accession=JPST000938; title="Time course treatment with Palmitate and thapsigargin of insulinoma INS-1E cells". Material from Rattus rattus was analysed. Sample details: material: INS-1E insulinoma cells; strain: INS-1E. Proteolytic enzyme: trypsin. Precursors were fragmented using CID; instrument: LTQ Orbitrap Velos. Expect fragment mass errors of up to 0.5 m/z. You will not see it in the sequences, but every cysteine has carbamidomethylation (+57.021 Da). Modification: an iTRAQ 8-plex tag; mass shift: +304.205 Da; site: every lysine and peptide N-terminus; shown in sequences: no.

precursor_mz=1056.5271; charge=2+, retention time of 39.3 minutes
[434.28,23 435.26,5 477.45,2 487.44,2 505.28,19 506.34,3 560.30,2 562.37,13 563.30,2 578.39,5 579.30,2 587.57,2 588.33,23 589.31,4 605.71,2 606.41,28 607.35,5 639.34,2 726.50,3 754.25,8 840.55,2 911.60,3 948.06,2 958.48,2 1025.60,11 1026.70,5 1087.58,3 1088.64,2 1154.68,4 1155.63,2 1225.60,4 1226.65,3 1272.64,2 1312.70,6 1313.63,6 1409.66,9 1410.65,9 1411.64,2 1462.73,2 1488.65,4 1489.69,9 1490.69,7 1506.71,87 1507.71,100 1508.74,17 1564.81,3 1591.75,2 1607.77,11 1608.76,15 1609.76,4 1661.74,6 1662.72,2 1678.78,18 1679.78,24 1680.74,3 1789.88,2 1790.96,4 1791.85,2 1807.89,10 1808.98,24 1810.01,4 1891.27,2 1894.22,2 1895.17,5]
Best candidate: EATPPSAENANSSTLYR (confident)
Modified residues: only the fixed ones | Elemental formula: C82[13C]7H142N25[15N]O33 | Calculated monoisotopic mass: 2111.0438 Da | Bond coverage: 12 of 16 | From protein: Serine/threonine-protein kinase PAK 3 (Pak3, Q62829) | Position in protein: 219-235 | Precursor neutral mass: 2111.040 Da | Residues whose order the peaks leave open: S13-R17
Explained peaks:
639.34,y5
726.50,y6
840.55,y7
911.60,y8
1025.60,y9
1154.68,y10
1225.60,y11
1312.70,y12
1409.66,y13
1506.71,y14
1607.77,y15
1678.78,y16
434.28,b1
505.28,b2
606.41,b3
958.48,b7
1087.58,b8
1272.64,b10
1488.65,y14-H2O
1489.69,y14-NH3
588.33,b3-H2O
578.39,a3
435.26,b1+i
506.34,b2+i
607.35,b3+i
1026.70,y9+i
1088.64,b8+i
1155.63,y10+i
1226.65,y11+i
1313.63,y12+i
1410.65,y13+i
1490.69,y14-NH3+i
1507.71,y14+i